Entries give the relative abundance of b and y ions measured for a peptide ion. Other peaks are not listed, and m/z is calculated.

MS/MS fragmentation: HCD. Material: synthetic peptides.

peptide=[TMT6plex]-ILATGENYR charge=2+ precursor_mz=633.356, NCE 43
```
343.25, 1.000 b1
175.12, 0.860 y1
456.34, 0.620 b2
527.38, 0.440 b3
452.23, 0.380 y3
923.46, 0.350 y8
685.44, 0.230 b5
814.49, 0.230 b6
338.18, 0.210 y2
628.42, 0.200 b4
810.37, 0.200 y7
739.34, 0.120 y6
928.53, 0.110 b7
638.29, 0.100 y5
581.27, 0.030 y4
```

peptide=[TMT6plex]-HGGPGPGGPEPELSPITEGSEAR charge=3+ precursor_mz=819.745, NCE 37
```
959.48, 1.000 y9
635.35, 0.730 b5
846.44, 0.680 b8
423.72, 0.660 b8++
1046.51, 0.560 y10
481.27, 0.470 b3
1072.54, 0.430 b10
395.21, 0.420 b7++
749.34, 0.420 y7
1385.69, 0.410 y13
318.18, 0.400 b5++
519.25, 0.350 y5
536.77, 0.350 b10++
789.42, 0.300 b7
367.23, 0.270 b1
246.16, 0.240 y2
1159.60, 0.240 y11
649.82, 0.150 b12++
175.12, 0.140 y1
862.43, 0.140 y8
648.29, 0.130 y6
585.30, 0.090 b11++
480.24, 0.080 y9++
1288.64, 0.070 y12
863.42, 0.050 y17++
1298.63, 0.050 b12
462.23, 0.040 y4
241.14, 0.030 b3++
366.70, 0.030 b6++
472.25, 0.030 b9++
578.32, 0.030 b4
693.35, 0.030 y13++
375.20, 0.020 y3
523.76, 0.020 y10++
732.40, 0.020 b6
1017.49, 0.020 y21++
1498.75, 0.020 b14
1514.73, 0.020 y14
1611.79, 0.020 y15
289.67, 0.010 b4++
749.88, 0.010 b14++
798.40, 0.010 b15++
1411.72, 0.010 b13
```

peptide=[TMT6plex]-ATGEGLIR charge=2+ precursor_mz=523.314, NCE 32
```
758.42, 1.000 b6
175.12, 0.810 y1
645.34, 0.490 b5
458.31, 0.420 y4
871.51, 0.410 b7
588.32, 0.380 b4
745.42, 0.220 y7
301.21, 0.190 b1
644.37, 0.090 y6
402.26, 0.080 b2
288.20, 0.040 y2
401.29, 0.020 y3
587.35, 0.020 y5
```

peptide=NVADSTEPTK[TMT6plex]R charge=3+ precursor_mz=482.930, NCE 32
```
617.34, 1.000 y9++
524.30, 0.310 y7++
581.82, 0.230 y8++
365.74, 0.090 y4++
214.12, 0.060 b2
480.79, 0.040 y6++
175.12, 0.030 y1
666.87, 0.030 y10++
430.26, 0.020 y5++
730.48, 0.020 y4
```

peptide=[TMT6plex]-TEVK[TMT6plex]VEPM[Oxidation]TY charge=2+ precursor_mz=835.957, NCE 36
```
572.85, 1.000 b6++
621.38, 0.280 b7++
508.33, 0.240 b5++
1144.70, 0.220 b6
460.26, 0.210 b2
559.33, 0.160 b3
916.59, 0.160 b4
1015.66, 0.110 b5
527.22, 0.090 y4
331.22, 0.080 b1
694.90, 0.080 b8++
283.13, 0.060 y2
182.08, 0.030 y1
745.42, 0.030 b9++
430.16, 0.020 y3
```

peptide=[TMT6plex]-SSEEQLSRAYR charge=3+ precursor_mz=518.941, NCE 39
```
175.12, 1.000 y1
533.28, 0.900 b3
447.25, 0.650 y7++
662.32, 0.550 b4
511.77, 0.430 y8++
409.22, 0.410 y3
404.23, 0.390 b2
690.85, 0.270 b10++
790.38, 0.240 b5
573.80, 0.190 b8++
317.20, 0.170 b1
338.18, 0.170 y2
619.81, 0.140 y10++
326.68, 0.110 y5++
609.32, 0.100 b9++
383.22, 0.090 y6++
283.16, 0.050 y4++
576.29, 0.050 y9++
652.35, 0.030 y5
765.44, 0.020 y6
903.46, 0.020 b6
990.49, 0.010 b7
```

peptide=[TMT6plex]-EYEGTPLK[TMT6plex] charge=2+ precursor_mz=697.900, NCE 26
```
586.41, 1.000 y3
809.39, 0.830 b5
744.48, 0.670 y5
651.32, 0.630 b3
1036.59, 0.560 y7
359.21, 0.520 b1
376.28, 0.400 y1
522.28, 0.290 b2
873.52, 0.290 y6
1019.52, 0.240 b7
708.34, 0.210 b4
687.46, 0.180 y4
489.36, 0.040 y2
```

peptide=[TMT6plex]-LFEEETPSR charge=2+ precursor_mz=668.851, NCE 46
```
175.12, 1.000 y1
343.25, 0.990 b1
619.37, 0.630 b3
490.32, 0.530 b2
359.20, 0.420 y3
748.41, 0.400 b4
460.25, 0.280 y4
877.45, 0.140 b5
589.29, 0.110 y5
262.15, 0.080 y2
718.34, 0.080 y6
994.45, 0.040 y8
847.38, 0.030 y7
978.50, 0.010 b6
```

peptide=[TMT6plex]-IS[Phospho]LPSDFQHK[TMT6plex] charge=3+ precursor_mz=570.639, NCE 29
```
513.33, 1.000 y2
376.28, 0.740 y1
257.17, 0.710 y2++
394.73, 0.510 y4++
922.45, 0.340 b6
600.83, 0.200 y8++
623.34, 0.160 b3
641.39, 0.120 y3
1069.52, 0.100 b7
321.20, 0.090 y3++
452.25, 0.090 y5++
343.25, 0.080 b1
510.25, 0.080 b2
1197.58, 0.080 b8
667.82, 0.050 b9++
788.46, 0.030 y4
990.52, 0.020 y6
```

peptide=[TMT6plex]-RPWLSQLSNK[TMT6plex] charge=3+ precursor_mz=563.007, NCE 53
```
376.28, 1.000 y1
577.35, 0.920 y3
386.27, 0.870 b1
490.32, 0.520 y2
335.21, 0.320 b3++
499.29, 0.230 b6++
669.40, 0.220 b3
435.26, 0.200 b5++
869.52, 0.170 b5
690.43, 0.160 y4
391.75, 0.140 b4++
483.32, 0.120 b2
997.58, 0.110 b6
651.37, 0.100 y9++
782.49, 0.090 b4
193.64, 0.080 b1++
```